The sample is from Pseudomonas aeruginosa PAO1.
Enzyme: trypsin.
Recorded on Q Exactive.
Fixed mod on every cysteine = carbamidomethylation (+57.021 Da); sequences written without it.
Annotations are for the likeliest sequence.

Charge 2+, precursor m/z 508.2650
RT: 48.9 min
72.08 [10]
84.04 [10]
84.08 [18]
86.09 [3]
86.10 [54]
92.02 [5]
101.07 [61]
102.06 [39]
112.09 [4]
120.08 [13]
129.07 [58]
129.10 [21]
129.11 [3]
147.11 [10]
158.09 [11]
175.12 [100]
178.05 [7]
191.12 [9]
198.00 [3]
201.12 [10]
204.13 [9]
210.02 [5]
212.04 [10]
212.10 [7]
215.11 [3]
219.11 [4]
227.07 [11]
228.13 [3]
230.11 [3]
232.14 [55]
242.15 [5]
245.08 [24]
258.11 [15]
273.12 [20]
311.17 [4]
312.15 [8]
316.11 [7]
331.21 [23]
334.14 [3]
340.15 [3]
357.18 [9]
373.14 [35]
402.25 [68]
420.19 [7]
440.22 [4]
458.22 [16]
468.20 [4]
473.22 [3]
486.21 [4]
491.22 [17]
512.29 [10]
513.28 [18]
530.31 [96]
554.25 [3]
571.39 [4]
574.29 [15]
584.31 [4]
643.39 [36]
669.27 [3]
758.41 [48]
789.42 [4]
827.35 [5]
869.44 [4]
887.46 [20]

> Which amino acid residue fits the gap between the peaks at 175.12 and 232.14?
The gap amounts to 57.02; the matching residue is glycine (G) at residue mass 57.02.

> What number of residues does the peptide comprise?
10 residues.

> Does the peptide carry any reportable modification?
No, nothing to report.

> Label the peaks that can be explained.
imm V 72.08, imm E-H2O 84.04, imm L/I 86.10, a2 101.07, imm E 102.06, imm R-NH3 112.09, b2 129.07, y1-NH3 158.09, y1 175.12, y2-NH3 215.11, int. ED-H2O 227.07, int. AVG 228.13, a3 230.11, y2 232.14, int. IQ 242.15, int. ED 245.08, b3 258.11, int. AED 316.11, y3 331.21, int. DIQ 357.18, b4 373.14, y4 402.25, b5-H2O 468.20, y5-NH3 513.28, y5 530.31, y6 643.39, y7 758.41, y8-H2O 869.44, y8 887.46

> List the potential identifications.
* GAEDIQAVGR (0.90)

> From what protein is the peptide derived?
Uncharacterized protein (PA4388, Q9HW16), residues 75 to 84.

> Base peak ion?
At m/z 175.12 the ion is y1, which denotes the last residue (R), charge 1+.

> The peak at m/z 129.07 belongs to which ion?
The m/z 129.07 peak is b2, meaning the first 2 residues (GA), charge 1+.

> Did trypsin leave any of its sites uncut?
None.